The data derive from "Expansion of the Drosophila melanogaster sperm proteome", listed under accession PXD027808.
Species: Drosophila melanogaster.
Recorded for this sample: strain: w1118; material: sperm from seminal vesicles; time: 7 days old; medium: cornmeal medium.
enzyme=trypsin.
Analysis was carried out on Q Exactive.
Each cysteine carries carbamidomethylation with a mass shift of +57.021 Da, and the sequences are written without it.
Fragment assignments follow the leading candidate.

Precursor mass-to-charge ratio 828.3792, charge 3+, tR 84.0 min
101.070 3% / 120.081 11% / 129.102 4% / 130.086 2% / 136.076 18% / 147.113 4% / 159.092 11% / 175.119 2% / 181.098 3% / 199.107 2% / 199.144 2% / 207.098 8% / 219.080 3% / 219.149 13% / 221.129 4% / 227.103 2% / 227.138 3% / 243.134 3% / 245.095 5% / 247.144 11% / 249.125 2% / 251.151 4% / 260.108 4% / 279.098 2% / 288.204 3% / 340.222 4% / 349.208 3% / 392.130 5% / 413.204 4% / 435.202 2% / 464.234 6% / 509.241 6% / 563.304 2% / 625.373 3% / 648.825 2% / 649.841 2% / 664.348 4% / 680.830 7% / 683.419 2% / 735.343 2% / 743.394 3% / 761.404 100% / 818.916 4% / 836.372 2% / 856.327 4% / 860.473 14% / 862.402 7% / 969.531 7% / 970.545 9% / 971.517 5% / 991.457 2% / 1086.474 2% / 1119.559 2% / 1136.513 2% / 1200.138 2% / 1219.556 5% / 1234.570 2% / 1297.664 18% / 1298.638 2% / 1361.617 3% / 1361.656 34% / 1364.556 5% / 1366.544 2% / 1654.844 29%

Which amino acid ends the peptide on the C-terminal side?
K, lysine.

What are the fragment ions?
* 101.070 = Q immonium
* 120.081 = F immonium
* 129.102 = y1-H2O+
* 130.086 = y1-NH3+
* 136.076 = Y immonium
* 147.113 = y1+
* 181.098 = internal PT-H2O
* 199.107 = internal PT
* 219.149 = a2+
* 227.103 = internal PE
* 247.144 = b2+
* 260.108 = internal MQ
* 279.098 = internal YD
* 349.208 = y3+
* 413.204 = internal PTVD
* 464.234 = y4+
* 509.241 = b4+
* 563.304 = y5+
* 664.348 = y6+
* 735.343 = b6+
* 743.394 = y7-H2O+
* 761.404 = y7+
* 836.372 = b7+
* 860.473 = y8+
* 971.517 = y9-NH3+
* 1086.474 = b9+
* 1119.559 = y10+
* 1364.556 = b11+

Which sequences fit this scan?
FVFDPETSYYDMQVPTVDTTK, 0.99